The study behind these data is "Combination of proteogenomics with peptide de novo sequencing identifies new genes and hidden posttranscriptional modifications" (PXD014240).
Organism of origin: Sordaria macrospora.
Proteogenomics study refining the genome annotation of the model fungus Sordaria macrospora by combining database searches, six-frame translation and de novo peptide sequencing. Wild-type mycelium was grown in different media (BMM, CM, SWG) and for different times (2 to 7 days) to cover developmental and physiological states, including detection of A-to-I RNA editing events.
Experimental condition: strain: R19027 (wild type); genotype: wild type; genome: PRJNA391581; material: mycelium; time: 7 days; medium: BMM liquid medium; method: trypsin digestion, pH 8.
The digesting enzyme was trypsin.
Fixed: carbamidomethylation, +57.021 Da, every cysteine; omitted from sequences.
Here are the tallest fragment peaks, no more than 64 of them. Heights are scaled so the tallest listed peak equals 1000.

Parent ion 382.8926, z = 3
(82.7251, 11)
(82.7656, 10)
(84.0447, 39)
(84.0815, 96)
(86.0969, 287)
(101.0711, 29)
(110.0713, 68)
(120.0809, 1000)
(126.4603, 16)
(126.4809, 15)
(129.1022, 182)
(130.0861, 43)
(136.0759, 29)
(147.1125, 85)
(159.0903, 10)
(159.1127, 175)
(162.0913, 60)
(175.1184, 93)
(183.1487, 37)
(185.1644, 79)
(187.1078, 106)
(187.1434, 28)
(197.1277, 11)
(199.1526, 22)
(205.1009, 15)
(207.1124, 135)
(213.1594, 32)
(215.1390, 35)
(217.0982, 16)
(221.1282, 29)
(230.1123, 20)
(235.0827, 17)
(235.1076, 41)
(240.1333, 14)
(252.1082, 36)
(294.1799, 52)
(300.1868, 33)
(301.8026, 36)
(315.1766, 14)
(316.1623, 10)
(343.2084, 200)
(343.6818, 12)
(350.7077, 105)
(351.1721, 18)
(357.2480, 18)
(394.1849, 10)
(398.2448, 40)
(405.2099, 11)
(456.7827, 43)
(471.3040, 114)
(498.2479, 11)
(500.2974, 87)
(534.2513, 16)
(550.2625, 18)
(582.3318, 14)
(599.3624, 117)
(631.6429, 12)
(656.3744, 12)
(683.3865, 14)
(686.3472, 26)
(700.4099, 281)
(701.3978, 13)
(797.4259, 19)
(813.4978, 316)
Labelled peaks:
m/z 84.0447: imm. Q-NH3
m/z 84.0815: imm. K-NH3
m/z 86.0969: imm. L/I
m/z 101.0711: imm. Q
m/z 120.0809: imm. F
m/z 159.1127: int SV-CO
m/z 175.1184: y1
m/z 185.1644: int VL-CO
m/z 187.1078: int SV
m/z 187.1434: int LT-CO
m/z 197.1277: int LT-H2O
m/z 207.1124: a2
m/z 213.1594: int VL
m/z 215.1390: int LT
m/z 217.0982: b2-H2O
m/z 230.1123: int TQ
m/z 235.1076: b2
m/z 300.1868: y5^2+
m/z 316.1623: b3-H2O
m/z 343.2084: y3
m/z 350.7077: y6^2+
m/z 398.2448: y7-H2O^2+
m/z 456.7827: y8^2+
m/z 471.3040: y4
m/z 500.2974: y9^2+
m/z 582.3318: y5-NH3
m/z 599.3624: y5
m/z 683.3865: y6-NH3
m/z 700.4099: y6
m/z 813.4978: y7
Matches:
#1 FSVLTQKPAR [0.99]
PTMs: none; Chemical formula: C52H87N15O14; Mass error: +0.2 ppm; Bond coverage: 8 of 9; Protein: Uncharacterized protein (SMACR_01770, A0A8S8ZY84); Observed mass: 1145.656 Da; Residues whose order the peaks leave open: P8-A9